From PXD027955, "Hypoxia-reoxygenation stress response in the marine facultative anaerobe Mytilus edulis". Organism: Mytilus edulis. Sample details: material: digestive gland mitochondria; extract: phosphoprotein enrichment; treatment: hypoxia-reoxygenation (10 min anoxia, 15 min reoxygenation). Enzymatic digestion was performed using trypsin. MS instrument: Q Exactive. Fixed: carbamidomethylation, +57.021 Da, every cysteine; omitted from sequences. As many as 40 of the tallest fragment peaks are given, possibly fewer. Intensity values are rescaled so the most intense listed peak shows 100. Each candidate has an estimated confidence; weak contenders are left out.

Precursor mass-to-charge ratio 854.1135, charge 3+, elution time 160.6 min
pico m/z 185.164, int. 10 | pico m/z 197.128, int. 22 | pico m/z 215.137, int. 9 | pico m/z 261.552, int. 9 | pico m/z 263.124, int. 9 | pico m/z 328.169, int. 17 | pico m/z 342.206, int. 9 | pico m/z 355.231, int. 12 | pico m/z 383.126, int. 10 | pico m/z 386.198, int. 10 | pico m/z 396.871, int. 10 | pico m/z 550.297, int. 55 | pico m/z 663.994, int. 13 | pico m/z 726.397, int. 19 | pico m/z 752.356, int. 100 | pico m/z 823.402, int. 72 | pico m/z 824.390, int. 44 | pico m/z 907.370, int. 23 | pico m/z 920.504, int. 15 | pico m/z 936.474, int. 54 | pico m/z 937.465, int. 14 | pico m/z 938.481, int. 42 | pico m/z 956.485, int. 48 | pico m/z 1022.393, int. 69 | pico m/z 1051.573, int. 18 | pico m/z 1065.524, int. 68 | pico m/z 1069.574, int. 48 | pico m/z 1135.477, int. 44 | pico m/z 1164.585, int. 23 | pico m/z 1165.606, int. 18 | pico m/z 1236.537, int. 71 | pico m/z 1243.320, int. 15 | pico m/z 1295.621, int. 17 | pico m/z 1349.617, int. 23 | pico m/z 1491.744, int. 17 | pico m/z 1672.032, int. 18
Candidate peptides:
1. QLLEELTELPVMVELASDFLDR 0.99
Monoisotopic mass: 2559.3142 Da
Matched intensity: 60%
Bond coverage: 11 of 21
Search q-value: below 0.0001
Taxon: Mytilus edulis
Neutral mass: 2559.319 Da
Order not shown by the fragments: Q1-L3, E4-L6, T7-E8, P10-V11, S17-D18, F19-R22
Identified fragments:
ion	m/z
y4+	550.30
y6+	752.36
y7+	823.40
y8+	936.47
y9+	1065.52
y10+	1164.59
y11+	1295.62
y13+	1491.74
b3+	355.23
b6+	726.40
b8+	956.49
b9+	1069.57
y3-NH3+	386.20
b8-H2O+	938.48
b9-H2O+	1051.57
internal PV	197.13
internal LT	215.14
internal PVM	328.17